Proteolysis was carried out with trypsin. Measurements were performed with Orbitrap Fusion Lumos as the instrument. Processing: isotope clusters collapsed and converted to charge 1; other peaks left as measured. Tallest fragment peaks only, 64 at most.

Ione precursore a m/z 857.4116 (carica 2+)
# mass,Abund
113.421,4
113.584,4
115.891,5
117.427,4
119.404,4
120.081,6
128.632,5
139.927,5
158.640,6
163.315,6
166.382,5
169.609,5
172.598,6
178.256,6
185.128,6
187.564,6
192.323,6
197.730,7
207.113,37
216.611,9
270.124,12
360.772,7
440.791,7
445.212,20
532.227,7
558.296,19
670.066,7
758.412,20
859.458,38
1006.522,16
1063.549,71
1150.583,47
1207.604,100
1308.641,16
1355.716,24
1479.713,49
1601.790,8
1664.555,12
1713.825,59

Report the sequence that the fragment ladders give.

At charge 2+, a precursor m/z of 857.4116 gives a neutral mass of 1712.809 Da.

We read the y series from the C-terminus, starting from water plus a proton (19.018):
y1 185.128: +166.110 = R(+10.01)
y3 445.212: +260.084 = a gap that could be E + M
y4 558.296: +113.084 = L/I
y6 758.412: +200.116 = a gap that could be L/I + S, or T + V
y7 859.458: +101.046 = T
y8 1006.522: +147.064 = F
y9 1063.549: +57.027 = G
y10 1150.583: +87.034 = S
y11 1207.604: +57.021 = G
y12 1308.641: +101.037 = T
y? 1479.713: +171.072 = a gap that could be G + N
Going from the last y ion to the whole peptide (MH+): 234.10 = a gap that could be A + Y, or F + S, or H + P

Reading, N- to C-terminus: [gap 234.10][gap 171.072]TGSGFT[gap 200.116]L[gap 260.084]R[+10.0083] (unresolved stretches are given as masses). L = Leu or Ile.

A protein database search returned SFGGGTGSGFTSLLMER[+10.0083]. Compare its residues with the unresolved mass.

234.10: SF, 234.100 by calculation
171.072: GGG, 171.064 by calculation
200.116: SL, 200.116 by calculation
260.084: ME, 260.083 by calculation
The peptide's calculated mass is 1712.807 Da.

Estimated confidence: 0.99
What each peak is:
- y1, 185.128
- y3, 445.212
- y4, 558.296
- y6, 758.412
- y7, 859.458
- y8, 1006.522
- y9, 1063.549
- y10, 1150.583
- y11, 1207.604
- y12, 1308.641
- y15, 1479.713
- a2, 207.113
- parent, 1713.825
- imm F, 120.081